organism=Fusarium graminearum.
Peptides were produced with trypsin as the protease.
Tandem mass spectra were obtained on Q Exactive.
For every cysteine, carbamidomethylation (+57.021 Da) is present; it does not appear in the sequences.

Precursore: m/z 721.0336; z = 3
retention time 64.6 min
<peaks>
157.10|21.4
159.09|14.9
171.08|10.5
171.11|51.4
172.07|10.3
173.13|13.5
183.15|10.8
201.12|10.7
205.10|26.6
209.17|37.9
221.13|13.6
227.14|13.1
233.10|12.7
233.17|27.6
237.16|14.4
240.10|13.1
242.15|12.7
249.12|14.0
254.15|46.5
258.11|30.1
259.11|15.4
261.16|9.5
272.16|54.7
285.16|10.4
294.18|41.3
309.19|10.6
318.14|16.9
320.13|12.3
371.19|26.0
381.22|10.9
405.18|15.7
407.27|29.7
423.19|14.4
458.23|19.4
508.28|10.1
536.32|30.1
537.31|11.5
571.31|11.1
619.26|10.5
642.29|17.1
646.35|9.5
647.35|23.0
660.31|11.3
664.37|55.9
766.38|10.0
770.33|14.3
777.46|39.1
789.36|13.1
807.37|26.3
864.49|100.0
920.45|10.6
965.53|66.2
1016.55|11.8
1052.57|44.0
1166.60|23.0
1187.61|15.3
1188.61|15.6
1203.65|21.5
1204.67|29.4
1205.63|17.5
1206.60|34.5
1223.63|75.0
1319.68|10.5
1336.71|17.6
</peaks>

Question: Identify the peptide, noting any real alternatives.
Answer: GLTMSSTFIGNSTSIQELFK
Confidence: 99%

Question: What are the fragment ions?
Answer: 864.49 y7 | 1223.63 y11 | 965.53 y8 | 664.37 y5 | 272.16 b3 | 171.11 b2 | 254.15 b3-18 | 1052.57 y9 | 294.18 y2 | 777.46 y6 | 1206.60 y11-17 | 258.11 int(QE) | 536.32 y4 | 407.27 y3 | 233.17 int(FI-28) | 205.10 int(TM-28) | 807.37 b8-18 | 371.19 int(IQE) | 1166.60 y10 | 647.35 y5-17 | 458.23 int(SIQE) | 1336.71 y12 | 1205.63 y11-18 | 423.19 int(SSTF) | 249.12 int(TF) | 221.13 int(TF-28) | 173.13 int(SI-28) | 240.10 int(QE-18) | 233.10 int(TM) | 242.15 int(IQ) | 320.13 int(TMS) | 660.31 b7-18 | 201.12 int(SI) | 920.45 b9-18 | 1319.68 y12-17 | 285.16 int(IGN) | 172.07 int(GN) | 646.35 y5-18 | 261.16 int(FI)

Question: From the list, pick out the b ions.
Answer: b2 and b3.

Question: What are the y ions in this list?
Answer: y2, y3, y4, y5, y6, y7, y8, y9, y10, y11 and y12.

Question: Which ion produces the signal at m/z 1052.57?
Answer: The signal at m/z 1052.57 is annotated y9: the last 9 residues (STSIQELFK), charge 1+.

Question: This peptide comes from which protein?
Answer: Tubulin beta chain (TUB2, Q4HZS8, Gibberella zeae), residues 360 to 379.